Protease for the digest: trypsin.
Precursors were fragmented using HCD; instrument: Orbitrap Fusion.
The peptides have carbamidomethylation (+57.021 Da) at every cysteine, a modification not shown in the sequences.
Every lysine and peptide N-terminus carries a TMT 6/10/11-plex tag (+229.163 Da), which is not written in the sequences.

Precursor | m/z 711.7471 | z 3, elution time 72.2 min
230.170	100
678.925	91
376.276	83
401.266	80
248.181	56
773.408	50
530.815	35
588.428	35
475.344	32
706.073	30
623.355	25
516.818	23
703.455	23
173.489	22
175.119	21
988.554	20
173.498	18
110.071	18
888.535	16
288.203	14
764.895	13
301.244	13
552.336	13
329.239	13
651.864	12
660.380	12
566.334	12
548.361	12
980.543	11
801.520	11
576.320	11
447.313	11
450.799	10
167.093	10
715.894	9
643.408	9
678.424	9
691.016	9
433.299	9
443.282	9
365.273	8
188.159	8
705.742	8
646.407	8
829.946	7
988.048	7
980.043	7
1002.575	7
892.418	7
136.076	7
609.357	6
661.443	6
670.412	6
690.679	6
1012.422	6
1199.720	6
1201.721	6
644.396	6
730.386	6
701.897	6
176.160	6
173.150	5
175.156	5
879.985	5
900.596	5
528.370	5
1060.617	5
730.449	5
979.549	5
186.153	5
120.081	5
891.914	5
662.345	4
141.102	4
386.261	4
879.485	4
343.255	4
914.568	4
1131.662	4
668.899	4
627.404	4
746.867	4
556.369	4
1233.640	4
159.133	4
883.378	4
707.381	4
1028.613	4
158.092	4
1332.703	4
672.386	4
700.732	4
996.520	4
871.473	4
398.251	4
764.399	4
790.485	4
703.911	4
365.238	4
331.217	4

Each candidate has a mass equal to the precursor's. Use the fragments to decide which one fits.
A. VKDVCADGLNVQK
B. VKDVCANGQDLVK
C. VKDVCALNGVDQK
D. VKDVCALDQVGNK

Answer: B
Compare the matched b and y ions: 14 for A, 23 for B, 14 for C and 15 for D.

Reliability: 99%
Fragment annotation: 376.276 y1, 475.344 y2, 588.428 y3, 703.455 y4, 888.535 y6, 1002.575 y7, 1233.640 y9, 1332.703 y10, 329.239 b1, 801.520 b3, 401.266 b3(2+), 900.596 b4, 450.799 b4(2+), 1060.617 b5, 530.815 b5(2+), 1131.662 b6, 566.334 b6(2+), 623.355 b7(2+), 651.864 b8(2+), 715.894 b9(2+), 773.408 b10(2+), 829.946 b11(2+), 879.485 b12(2+), 707.381 b9-NH3(2+), 764.399 b10-H2O(2+), 764.895 b10-NH3(2+), 301.244 a1, 705.742 prec-H2O(3+), 706.073 prec-NH3(3+), 230.170 tag ion, 879.985 b12(2+) isotope